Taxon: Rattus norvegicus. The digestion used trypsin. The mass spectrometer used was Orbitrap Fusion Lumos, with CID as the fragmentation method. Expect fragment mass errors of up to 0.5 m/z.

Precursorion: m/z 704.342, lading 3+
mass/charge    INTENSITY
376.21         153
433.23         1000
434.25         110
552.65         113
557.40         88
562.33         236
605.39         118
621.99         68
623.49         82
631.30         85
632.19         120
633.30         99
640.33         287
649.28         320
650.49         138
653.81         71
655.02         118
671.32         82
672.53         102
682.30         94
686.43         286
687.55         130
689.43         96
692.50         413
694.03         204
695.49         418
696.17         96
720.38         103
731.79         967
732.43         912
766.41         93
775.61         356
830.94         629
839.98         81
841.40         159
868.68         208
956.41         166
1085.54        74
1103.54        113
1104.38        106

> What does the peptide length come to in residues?
14 residues long.

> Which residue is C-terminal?
Lysine, i.e. K.

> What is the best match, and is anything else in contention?
[TMT6plex]-EYTAFDFC[Carbamidomethyl]QASEGK[TMT6plex]
ID confidence: secure
Competing matches: n/a

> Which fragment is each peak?
376.21 → y1
433.23 → y2
434.25 → y2 13C
562.33 → y3
631.30 → y4-H2O
632.19 → b8++
649.28 → y4
696.17 → b9++
720.38 → y5
731.79 → b10++
766.41 → b11-H2O++
775.61 → b11++
830.94 → b12-H2O++
839.98 → b12++
841.40 → b5
956.41 → b6
1085.54 → b7-H2O
1103.54 → b7

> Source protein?
Transmembrane 9 superfamily member 2 (Tm9sf2, Q66HG5), residues 77 to 90.

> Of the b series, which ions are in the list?
b5, b6, b7, b8, b9, b10, b11 and b12.

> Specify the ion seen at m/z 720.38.
m/z 720.38 is labelled y5, which refers to the last 5 residues (ASEGK), charge 1+.

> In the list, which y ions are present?
y1, y2, y3, y4 and y5.